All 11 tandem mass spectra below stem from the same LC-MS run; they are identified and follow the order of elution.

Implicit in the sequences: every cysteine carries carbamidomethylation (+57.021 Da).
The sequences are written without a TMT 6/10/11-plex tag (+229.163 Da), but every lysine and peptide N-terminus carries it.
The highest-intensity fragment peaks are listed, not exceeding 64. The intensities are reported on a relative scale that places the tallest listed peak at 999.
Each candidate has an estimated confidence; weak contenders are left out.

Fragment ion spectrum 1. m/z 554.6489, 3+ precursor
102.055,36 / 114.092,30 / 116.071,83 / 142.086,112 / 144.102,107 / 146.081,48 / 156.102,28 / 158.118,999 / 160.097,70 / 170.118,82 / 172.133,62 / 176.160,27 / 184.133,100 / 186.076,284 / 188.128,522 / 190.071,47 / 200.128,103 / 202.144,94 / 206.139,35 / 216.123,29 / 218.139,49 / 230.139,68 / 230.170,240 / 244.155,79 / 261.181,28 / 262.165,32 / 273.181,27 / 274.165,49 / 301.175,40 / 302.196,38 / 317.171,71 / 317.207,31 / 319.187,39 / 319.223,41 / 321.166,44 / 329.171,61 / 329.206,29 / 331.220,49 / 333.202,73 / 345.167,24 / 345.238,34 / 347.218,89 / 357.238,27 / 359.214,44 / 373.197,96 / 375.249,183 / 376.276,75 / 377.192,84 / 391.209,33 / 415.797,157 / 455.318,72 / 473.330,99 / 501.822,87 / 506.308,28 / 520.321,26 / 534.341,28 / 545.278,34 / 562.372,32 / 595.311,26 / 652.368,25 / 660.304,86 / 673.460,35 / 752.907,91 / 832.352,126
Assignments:
ion	m/z
y1	376.276
y2	473.330
y3^2+	415.797
y5^2+	501.822
y8^2+	652.368
b1	359.214
b3	545.278
b4	660.304
b6	832.352
b7^2+	595.311
y2-H2O	455.318
a1	331.220
immonium E	102.055
cleaved tag	230.170
Best match: EGEDGDKPK
How sure: good
Runners-up: none close
PTMs: only the fixed ones | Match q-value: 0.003

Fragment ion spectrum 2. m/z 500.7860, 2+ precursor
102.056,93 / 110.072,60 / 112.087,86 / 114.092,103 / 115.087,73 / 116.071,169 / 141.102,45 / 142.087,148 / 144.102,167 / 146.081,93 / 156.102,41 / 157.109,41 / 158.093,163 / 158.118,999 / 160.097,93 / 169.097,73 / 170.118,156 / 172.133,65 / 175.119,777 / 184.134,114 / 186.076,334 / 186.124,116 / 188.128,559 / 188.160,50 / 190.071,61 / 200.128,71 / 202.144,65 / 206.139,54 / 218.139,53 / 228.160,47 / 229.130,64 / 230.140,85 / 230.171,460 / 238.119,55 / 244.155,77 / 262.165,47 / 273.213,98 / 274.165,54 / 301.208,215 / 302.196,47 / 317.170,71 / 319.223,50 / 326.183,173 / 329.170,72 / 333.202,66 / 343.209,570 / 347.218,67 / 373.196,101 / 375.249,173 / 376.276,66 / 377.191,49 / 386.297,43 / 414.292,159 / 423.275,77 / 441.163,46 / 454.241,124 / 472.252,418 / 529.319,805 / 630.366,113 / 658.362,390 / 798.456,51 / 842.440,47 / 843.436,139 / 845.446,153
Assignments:
ion	m/z
y1	175.119
y3	343.209
y4	472.252
b1	301.208
b2	414.292
b3	529.319
b4	658.362
y1-H2O	157.109
y1-NH3	158.093
y2-NH3	229.130
y3-NH3	326.183
y4-H2O	454.241
a1	273.213
a2	386.297
a4	630.366
immonium E	102.056
immonium R-NH3	112.087
cleaved tag	230.171
Best match: ALDEPAR
How sure: good
Runners-up: none close
PTMs: only the fixed ones | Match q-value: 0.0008

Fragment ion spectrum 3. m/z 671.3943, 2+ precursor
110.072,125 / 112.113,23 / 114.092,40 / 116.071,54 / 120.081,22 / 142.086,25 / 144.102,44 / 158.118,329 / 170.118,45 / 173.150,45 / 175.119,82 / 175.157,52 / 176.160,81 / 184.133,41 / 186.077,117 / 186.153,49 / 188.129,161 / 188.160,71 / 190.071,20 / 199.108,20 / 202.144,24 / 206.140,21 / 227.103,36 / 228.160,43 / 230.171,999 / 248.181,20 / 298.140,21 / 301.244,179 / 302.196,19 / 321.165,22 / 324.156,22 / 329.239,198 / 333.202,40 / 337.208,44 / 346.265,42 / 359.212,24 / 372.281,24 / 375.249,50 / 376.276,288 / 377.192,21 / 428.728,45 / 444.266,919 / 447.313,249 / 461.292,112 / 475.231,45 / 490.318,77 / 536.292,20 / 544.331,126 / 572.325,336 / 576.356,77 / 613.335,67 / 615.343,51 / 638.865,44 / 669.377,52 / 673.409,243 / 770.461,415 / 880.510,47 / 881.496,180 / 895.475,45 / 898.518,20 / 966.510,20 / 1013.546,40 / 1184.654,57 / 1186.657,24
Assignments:
ion	m/z
y1	376.276
y2	447.313
y3	576.356
y4	673.409
y4^2+	337.208
y5	770.461
y6	898.518
y7	1013.546
b1	329.239
b2	444.266
b3	572.325
b4	669.377
b6	895.475
b7	966.510
y6-H2O	880.510
y6-NH3	881.496
a1	301.244
a3	544.331
PE-CO internal	199.108
PE internal	227.103
PEA internal	298.140
PPE internal	324.156
cleaved tag	230.171
Best match: VDQPPEAK
How sure: firm
Runners-up: none close
PTMs: only the fixed ones | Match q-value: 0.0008

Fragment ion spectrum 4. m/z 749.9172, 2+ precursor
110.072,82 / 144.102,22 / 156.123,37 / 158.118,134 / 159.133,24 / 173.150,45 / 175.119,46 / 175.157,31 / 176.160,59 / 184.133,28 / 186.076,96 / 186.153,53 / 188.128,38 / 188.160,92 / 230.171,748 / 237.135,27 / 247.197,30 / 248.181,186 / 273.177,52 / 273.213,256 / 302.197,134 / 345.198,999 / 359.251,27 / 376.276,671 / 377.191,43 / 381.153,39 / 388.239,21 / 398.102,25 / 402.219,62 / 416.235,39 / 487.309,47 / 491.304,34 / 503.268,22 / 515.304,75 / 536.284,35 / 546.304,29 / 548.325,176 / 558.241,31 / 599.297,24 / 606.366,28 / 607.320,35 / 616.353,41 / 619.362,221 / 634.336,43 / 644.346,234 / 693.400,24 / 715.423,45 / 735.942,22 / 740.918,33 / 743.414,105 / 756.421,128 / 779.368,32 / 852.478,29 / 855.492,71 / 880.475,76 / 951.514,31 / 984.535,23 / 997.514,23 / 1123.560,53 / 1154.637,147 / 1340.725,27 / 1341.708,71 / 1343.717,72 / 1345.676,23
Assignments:
ion	m/z
y1	376.276
y2	491.304
y3	548.325
y4	619.362
y5	756.421
y6	855.492
y7	984.535
y9	1154.637
b1	345.198
b2	402.219
b3	515.304
b4	644.346
b5	743.414
b6	880.475
b7	951.514
b9	1123.560
y1-NH3	359.251
a3	487.309
a4	616.353
a5	715.423
a6	852.478
parent-H2O^2+	740.918
VH internal	237.135
HAGD internal	381.153
immonium H	110.072
cleaved tag	230.171
Best match: DGIEVHAGDK
How sure: firm
Runners-up: none close
PTMs: only the fixed ones | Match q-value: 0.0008

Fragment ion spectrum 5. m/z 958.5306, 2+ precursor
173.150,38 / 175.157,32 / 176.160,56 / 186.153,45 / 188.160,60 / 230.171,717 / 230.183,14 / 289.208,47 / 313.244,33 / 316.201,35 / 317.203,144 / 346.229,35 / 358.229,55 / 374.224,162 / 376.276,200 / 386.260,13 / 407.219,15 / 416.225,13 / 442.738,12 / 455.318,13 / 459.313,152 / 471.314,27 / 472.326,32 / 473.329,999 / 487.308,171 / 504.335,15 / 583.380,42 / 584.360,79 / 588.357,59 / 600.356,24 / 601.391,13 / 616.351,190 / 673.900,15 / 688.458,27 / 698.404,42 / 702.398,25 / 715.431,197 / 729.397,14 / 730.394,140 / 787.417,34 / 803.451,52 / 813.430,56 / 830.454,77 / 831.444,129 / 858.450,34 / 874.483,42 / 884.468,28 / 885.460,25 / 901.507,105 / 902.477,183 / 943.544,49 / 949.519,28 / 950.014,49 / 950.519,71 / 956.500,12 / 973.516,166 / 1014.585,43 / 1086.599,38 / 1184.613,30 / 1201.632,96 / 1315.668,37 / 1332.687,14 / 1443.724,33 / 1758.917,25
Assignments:
ion	m/z
y1	376.276
y2	473.329
y3	601.391
y4	715.431
y5	830.454
y6	943.544
y7	1014.585
b1	317.203
b2	374.224
b3	487.308
b4	616.351
b5	730.394
b6	831.444
b7	902.477
b8	973.516
b9	1086.599
b10	1201.632
b11	1315.668
b12	1443.724
y2-H2O	455.318
y3-H2O	583.380
y3-NH3	584.360
y4-NH3	698.404
b6-H2O	813.430
b7-H2O	884.468
b7-NH3	885.460
a1	289.208
a2	346.229
a3	459.313
a4	588.357
a5	702.398
a6	803.451
a7	874.483
parent-H2O^2+	949.519
parent-NH3^2+	950.014
cleaved tag	230.171
parent-NH3^2+ 13C	950.519
Best match: SGLENTAALDNQPK
How sure: firm
Runners-up: none close
PTMs: only the fixed ones | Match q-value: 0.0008

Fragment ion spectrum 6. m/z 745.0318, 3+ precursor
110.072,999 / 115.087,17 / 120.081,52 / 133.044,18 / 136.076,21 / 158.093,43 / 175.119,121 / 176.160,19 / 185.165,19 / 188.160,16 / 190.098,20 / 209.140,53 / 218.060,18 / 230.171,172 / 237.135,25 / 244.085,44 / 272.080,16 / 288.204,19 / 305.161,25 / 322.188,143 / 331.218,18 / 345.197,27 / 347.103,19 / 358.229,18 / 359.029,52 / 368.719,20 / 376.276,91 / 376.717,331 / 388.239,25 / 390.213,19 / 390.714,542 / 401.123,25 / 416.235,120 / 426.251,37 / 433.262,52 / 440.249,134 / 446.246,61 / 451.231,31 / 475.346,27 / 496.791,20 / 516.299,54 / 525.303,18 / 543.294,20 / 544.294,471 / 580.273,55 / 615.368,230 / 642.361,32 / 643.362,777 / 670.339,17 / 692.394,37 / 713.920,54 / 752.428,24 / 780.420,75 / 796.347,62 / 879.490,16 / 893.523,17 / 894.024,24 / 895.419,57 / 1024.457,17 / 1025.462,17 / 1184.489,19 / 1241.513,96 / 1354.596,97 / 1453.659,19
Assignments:
ion	m/z
y1	175.119
y2	322.188
y3	451.231
y4	580.273
y6	796.347
y7	895.419
y8	1024.457
y9	1184.489
y10	1241.513
y11	1354.596
y12	1453.659
b2	416.235
b3	544.294
b4	643.362
b5	780.420
b5^2+	390.714
b6	879.490
b6^2+	440.249
b7^2+	496.791
b8^2+	525.303
y1-NH3	158.093
y2-NH3	305.161
a2	388.239
a3	516.299
a4	615.368
a5	752.428
VH-CO internal	209.140
GC internal	218.060
VH internal	237.135
GCE internal	347.103
immonium H	110.072
immonium F	120.081
immonium C(cam)	133.044
cleaved tag	230.171
y8 13C	1025.462
Best match: GEQVHVLGCEVSEEEFR
How sure: firm
Runners-up: none close
PTMs: only the fixed ones | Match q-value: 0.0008

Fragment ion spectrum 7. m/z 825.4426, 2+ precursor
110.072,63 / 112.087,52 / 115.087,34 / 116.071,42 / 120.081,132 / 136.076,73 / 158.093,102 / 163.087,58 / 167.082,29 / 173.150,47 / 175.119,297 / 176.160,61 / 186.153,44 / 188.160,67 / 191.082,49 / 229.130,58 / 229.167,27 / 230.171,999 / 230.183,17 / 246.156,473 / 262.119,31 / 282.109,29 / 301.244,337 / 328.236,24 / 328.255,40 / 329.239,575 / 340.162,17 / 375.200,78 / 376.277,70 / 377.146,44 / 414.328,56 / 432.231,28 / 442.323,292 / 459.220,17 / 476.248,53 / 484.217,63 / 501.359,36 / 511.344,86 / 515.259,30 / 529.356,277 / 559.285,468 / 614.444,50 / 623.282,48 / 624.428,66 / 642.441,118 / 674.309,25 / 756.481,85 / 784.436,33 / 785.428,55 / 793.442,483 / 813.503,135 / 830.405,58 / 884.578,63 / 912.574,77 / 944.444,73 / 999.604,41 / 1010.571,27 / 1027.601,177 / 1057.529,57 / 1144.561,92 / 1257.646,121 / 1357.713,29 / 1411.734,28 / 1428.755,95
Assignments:
ion	m/z
y1	175.119
y2	246.156
y3	375.200
y4	476.248
y5	623.282
b1	329.239
b2	442.323
b3	529.356
b4	642.441
b5	756.481
b6	813.503
b7	912.574
b8	1027.601
y1-NH3	158.093
y2-NH3	229.130
y4-NH3	459.220
y5-CH4SO	559.285
y6-CH4SO	674.309
y8-CH4SO	830.405
y9-CH4SO	944.444
y10-CH4SO	1057.529
y11-CH4SO	1144.561
y12-CH4SO	1257.646
b3-H2O	511.344
b4-H2O	624.428
b8-NH3	1010.571
a1	301.244
a2	414.328
a3	501.359
a4	614.444
a7	884.578
a8	999.604
parent-CH4SO^2+	793.442
immonium R-NH3	112.087
cleaved tag	230.171
Best match: VLSINGVDM[Oxidation]TEAR
How sure: firm
Runners-up: none close
PTMs: oxidation on M9 | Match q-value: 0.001

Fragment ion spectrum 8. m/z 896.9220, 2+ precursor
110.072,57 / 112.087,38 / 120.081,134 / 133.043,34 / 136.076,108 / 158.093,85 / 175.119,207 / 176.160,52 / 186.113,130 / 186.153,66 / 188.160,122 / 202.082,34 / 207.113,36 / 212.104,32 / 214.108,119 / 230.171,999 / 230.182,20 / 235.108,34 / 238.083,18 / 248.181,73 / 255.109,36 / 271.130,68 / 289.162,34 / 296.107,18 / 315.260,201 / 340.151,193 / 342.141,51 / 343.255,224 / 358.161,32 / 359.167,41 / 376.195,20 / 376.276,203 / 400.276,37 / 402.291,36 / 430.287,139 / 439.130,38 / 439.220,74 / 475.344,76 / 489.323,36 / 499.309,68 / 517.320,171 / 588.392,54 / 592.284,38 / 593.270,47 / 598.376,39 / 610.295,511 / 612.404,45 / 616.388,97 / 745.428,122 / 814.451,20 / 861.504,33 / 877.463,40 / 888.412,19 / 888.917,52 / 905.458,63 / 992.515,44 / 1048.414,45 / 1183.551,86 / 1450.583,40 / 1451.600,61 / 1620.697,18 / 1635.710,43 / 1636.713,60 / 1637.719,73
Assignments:
ion	m/z
y1	175.119
y2	289.162
y3	376.195
y5	610.295
y8	1048.414
y12	1450.583
b1	343.255
b2	430.287
b3	517.320
b4	616.388
b5	745.428
b6	905.458
b8	1183.551
y1-NH3	158.093
y3-NH3	359.167
y5-H2O	592.284
y5-NH3	593.270
b3-H2O	499.309
b4-H2O	598.376
a1	315.260
a2	402.291
a3	489.323
a4	588.392
a6	877.463
parent-NH3^2+	888.412
SN internal	202.082
SF-CO internal	207.113
SF internal	235.108
CYD internal	439.130
immonium R-NH3	112.087
immonium F	120.081
immonium C(cam)	133.043
immonium Y	136.076
cleaved tag	230.171
Best match: LSSVECYDSFSNR
How sure: firm
Runners-up: none close
PTMs: only the fixed ones | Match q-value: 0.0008

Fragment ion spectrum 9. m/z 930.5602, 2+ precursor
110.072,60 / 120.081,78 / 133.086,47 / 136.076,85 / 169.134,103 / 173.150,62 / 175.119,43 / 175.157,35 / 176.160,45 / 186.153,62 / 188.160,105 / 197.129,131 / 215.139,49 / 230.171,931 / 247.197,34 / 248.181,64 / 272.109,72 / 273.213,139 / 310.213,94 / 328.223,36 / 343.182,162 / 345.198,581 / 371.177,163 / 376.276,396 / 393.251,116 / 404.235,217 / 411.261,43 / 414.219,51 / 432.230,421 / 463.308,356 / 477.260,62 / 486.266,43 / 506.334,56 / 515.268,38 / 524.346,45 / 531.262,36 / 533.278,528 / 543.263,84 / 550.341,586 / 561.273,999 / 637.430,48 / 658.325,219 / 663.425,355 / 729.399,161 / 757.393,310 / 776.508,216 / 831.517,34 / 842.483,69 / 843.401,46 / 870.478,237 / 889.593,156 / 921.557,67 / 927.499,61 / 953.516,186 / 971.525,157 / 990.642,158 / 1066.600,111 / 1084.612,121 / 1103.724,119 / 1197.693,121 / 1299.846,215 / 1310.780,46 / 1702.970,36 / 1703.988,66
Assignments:
ion	m/z
y1	376.276
y2	463.308
y3	550.341
y4	663.425
y5	776.508
y6	889.593
y7	990.642
y8	1103.724
y10	1299.846
b1	345.198
b2	432.230
b3	561.273
b4	658.325
b5	757.393
b6	870.478
b7	971.525
b8	1084.612
b9	1197.693
b10	1310.780
b2-H2O	414.219
b3-H2O	543.263
b7-H2O	953.516
b8-H2O	1066.600
a2	404.235
a3	533.278
a5	729.399
a6	842.483
parent-H2O^2+	921.557
PV-CO internal	169.134
PV internal	197.129
LT internal	215.139
PVL internal	310.213
LTL internal	328.223
PVLT internal	411.261
PVLTL internal	524.346
PVLTLL internal	637.430
cleaved tag	230.171
Best match: DSEPVLTLLLSSK
How sure: firm
Runners-up: none close
PTMs: only the fixed ones | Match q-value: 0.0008

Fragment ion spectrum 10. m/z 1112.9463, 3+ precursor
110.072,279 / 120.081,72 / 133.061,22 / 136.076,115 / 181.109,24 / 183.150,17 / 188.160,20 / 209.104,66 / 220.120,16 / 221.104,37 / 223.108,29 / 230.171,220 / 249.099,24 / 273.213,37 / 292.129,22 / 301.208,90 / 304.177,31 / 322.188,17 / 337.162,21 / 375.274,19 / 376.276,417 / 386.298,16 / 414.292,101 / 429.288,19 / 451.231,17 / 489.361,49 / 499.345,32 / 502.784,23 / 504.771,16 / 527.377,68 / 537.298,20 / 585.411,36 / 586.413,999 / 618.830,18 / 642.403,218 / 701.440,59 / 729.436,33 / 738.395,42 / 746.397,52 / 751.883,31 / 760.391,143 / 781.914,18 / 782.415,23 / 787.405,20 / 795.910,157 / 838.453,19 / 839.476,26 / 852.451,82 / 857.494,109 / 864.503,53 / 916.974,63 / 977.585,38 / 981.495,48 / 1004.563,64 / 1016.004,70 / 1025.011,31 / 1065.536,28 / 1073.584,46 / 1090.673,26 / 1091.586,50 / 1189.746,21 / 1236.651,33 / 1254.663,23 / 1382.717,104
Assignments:
ion	m/z
y1	376.276
y2	489.361
y3	586.413
y4	701.440
y5	864.503
y6	977.585
y7	1090.673
y8	1189.746
b1	301.208
b2	414.292
b3	527.377
b4	642.403
b5	729.436
b6	857.494
b7	1004.563
b8	1091.586
b9	1254.663
b10	1382.717
b11^2+	760.391
b12^2+	795.910
b13^2+	852.451
b14^2+	916.974
b15^2+	981.495
b16^2+	1025.011
b6-H2O	839.476
b8-H2O	1073.584
b9-H2O	1236.651
b11-NH3^2+	751.883
b16-H2O^2+	1016.004
b17-H2O^2+	1065.536
a1	273.213
a2	386.298
HA-CO internal	181.109
HA internal	209.104
YQ internal	292.129
HAI internal	322.188
QHA internal	337.162
HAIE internal	451.231
immonium H	110.072
immonium F	120.081
immonium Y	136.076
cleaved tag	230.171
Best match: ALLDSQFSYQHAIEESVVLIYDPIK
How sure: firm
Runners-up: none close
PTMs: only the fixed ones | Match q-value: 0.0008

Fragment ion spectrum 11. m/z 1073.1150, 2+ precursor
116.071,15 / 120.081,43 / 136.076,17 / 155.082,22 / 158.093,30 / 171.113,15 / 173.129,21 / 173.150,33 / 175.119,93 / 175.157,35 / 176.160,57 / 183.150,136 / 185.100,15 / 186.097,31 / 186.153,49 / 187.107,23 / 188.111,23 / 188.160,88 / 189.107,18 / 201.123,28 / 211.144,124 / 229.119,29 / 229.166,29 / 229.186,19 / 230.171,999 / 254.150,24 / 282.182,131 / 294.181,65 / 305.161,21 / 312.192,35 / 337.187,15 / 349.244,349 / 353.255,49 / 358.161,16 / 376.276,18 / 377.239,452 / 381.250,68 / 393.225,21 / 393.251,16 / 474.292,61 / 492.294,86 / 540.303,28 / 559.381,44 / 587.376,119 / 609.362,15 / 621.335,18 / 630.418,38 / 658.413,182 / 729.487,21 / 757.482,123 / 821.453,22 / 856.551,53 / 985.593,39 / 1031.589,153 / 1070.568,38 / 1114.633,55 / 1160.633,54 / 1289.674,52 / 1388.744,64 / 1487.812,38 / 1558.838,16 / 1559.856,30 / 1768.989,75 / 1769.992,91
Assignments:
ion	m/z
y1	175.119
y3	393.225
y4	492.294
y5	621.335
y7	821.453
y9	1031.589
y10	1160.633
y11	1289.674
y12	1388.744
y13	1487.812
y14	1558.838
y16	1768.989
b1	377.239
b2	474.292
b3	587.376
b4	658.413
b5	757.482
b6	856.551
b7	985.593
b8	1114.633
y1-NH3	158.093
y2-NH3	305.161
a1	349.244
a3	559.381
a4	630.418
a5	729.487
AV internal	171.113
TV-CO internal	173.129
PL-CO internal	183.150
TV internal	201.123
PL internal	211.144
VE internal	229.119
PLA internal	282.182
PIT-H2O internal	294.181
PIT internal	312.192
VEE internal	358.161
PLAV internal	381.250
PITVE internal	540.303
PLAVVE internal	609.362
immonium F	120.081
cleaved tag	230.171
y16 13C	1769.992
Best match: FPLAVVEEPITVEVAFR
How sure: firm
Runners-up: none close
PTMs: only the fixed ones | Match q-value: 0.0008

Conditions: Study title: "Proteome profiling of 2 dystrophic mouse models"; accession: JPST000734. Species: Mus musculus. Experimental condition: strain: C57BL/6 background; material: tibialis anterior muscle; health: mixed: healthy and Duchenne muscular dystrophy models; multiplexed genotypes: wild type, mdx, mdx52 (3 mice each); fraction: IEF fraction 36. Digest: trypsin. Data were collected with HCD fragmentation on Q Exactive.